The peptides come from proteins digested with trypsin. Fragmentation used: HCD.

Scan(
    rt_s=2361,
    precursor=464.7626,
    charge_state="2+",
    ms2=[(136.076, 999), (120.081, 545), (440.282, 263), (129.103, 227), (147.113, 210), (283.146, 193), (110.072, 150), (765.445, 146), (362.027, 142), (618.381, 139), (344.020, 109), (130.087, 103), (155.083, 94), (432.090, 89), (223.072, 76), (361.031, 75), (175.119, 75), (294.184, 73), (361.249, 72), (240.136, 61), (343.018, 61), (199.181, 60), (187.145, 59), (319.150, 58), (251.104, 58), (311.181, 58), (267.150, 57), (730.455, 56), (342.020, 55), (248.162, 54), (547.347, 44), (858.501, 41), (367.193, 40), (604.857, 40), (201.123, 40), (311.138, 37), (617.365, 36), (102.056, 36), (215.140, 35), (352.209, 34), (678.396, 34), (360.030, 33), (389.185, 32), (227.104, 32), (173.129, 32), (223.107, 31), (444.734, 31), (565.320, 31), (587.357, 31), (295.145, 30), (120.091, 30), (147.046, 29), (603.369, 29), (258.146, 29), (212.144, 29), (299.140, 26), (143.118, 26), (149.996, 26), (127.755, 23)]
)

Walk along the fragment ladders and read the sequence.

The precursor at m/z 464.7626, charge 2+, has a neutral mass of 927.511 Da.

Stepping through the y ions from the C-terminus, beginning from water plus a proton (19.018):
y1 147.113: +128.095 = K
y2 248.162: +101.049 = T
y3 361.249: +113.087 = L/I
y? 547.347: +186.098 = possibly W, or S + V
y? 618.381: +71.034 = A
y? 765.445: +147.064 = F
Last y -> MH+ (whole peptide): 163.07 = Y

Combined: YFA{186.098}LTK. These steps give only the mass of each gap. L stands for leucine or isoleucine, which have the same mass.

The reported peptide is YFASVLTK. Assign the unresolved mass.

- SV: calculated 186.100, observed 186.098
Calculated mass 927.507 Da; observed 927.511 Da.

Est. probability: 0.99
Matched peaks:
ion	m/z
Imm-F	120.081
y1-18	129.103
y1-17	130.087
Imm-Y	136.076
y1	147.113
LT-28 internal	187.145
LT internal	215.140
ASV-18 internal	240.136
y2	248.162
ASV internal	258.146
a2	283.146
b2	311.138
y3	361.249
y5	547.347
y6	618.381
y7	765.445